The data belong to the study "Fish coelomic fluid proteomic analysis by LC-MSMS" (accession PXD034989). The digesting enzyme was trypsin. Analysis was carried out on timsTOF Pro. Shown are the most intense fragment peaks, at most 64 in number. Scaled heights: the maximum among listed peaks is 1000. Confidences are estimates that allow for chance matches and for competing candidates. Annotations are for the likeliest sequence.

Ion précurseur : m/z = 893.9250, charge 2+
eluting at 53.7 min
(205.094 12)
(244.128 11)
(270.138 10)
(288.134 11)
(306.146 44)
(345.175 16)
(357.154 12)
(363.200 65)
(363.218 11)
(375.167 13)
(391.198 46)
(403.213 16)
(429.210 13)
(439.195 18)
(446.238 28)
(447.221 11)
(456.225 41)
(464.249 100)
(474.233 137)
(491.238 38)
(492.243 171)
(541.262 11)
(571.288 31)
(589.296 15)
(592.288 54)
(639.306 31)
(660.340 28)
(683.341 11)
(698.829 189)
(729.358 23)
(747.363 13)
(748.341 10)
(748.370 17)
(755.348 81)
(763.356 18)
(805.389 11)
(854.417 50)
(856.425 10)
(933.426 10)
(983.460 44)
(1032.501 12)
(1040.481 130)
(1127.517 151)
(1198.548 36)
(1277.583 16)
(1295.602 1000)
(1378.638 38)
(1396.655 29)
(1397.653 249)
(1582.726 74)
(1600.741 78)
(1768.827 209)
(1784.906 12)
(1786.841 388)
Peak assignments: b3 244.128, internal-GFT-H2O 288.134, internal-GFT 306.146, a4 363.200, b4 391.198, a5 464.249, b5-H2O 474.233, y4 491.238, b5 492.243, internal-PASGEV 541.262, b6-H2O 571.288, b6 589.296, y5 592.288, y12-H2O^2 639.306, b7 660.340, y13^2 698.829, b8-H2O 729.358, b8 747.363, y6 755.348, y14-H2O^2 763.356, y7 854.417, b10 933.426, y8 983.460, b11 1032.501, y9 1040.481, y10 1127.517, y11 1198.548, y12-H2O 1277.583, y12 1295.602, y13-H2O 1378.638, y13 1396.655, y15-H2O 1582.726, y15 1600.741, prec 1786.841
ID: SVGFTPASGEVYTC[Carbamidomethyl]GVR (99%)
Modifications: carbamidomethylation on C14 | Error: -0.1 ppm | Share of listed intensity explained: 81% | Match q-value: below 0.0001